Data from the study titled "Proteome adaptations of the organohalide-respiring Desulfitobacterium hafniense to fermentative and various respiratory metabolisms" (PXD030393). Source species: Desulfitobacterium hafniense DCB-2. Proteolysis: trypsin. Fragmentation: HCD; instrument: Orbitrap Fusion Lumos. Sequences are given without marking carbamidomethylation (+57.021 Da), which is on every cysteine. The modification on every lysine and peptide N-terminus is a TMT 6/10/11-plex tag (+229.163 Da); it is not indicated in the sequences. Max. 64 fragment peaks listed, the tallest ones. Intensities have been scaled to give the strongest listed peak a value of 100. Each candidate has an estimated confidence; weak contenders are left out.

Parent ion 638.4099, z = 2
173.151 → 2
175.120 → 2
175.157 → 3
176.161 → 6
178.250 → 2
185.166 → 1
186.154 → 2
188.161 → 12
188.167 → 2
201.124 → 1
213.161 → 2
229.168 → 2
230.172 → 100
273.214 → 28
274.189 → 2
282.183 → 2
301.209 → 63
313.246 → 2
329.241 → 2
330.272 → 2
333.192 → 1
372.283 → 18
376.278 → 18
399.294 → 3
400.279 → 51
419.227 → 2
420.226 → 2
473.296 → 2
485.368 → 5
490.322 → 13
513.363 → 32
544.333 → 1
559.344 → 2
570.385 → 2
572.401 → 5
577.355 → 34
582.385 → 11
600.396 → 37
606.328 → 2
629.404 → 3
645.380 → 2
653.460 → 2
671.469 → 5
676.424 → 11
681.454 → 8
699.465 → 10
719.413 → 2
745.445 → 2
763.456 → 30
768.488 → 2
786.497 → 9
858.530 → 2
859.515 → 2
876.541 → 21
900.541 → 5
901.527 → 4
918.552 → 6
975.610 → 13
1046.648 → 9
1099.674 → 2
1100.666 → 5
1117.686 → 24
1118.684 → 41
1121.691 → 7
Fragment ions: 376.278 (y1), 490.322 (y2), 577.355 (y3), 676.424 (y4), 763.456 (y5), 876.541 (y6), 975.610 (y7), 301.209 (b1), 400.279 (b2), 513.363 (b3), 600.396 (b4), 699.465 (b5), 786.497 (b6), 900.541 (b7), 473.296 (y2-NH3), 559.344 (y3-H2O), 745.445 (y5-H2O), 858.530 (y6-H2O), 859.515 (y6-NH3), 582.385 (b4-H2O), 681.454 (b5-H2O), 768.488 (b6-H2O), 273.214 (a1), 372.283 (a2), 485.368 (a3), 572.401 (a4), 671.469 (a5), 629.404 (parent-H2O 2+), 185.166 (int VL-CO), 201.124 (int LS), 213.161 (int VL), 230.172 (tag ion)
Best candidate: AVLSVSNK (99%)
Elemental formula: C51[13C]8H104N12[15N]2O16; Calculated monoisotopic mass: 1274.7964 Da; Share of listed intensity explained: 77%; Protein: Bifunctional purine biosynthesis protein PurH (purH, B8FP05); Position in protein: 5-12; Protein's organism: Desulfitobacterium hafniense; Precursor neutral mass: 1274.805 Da; Stretches of unproven order: none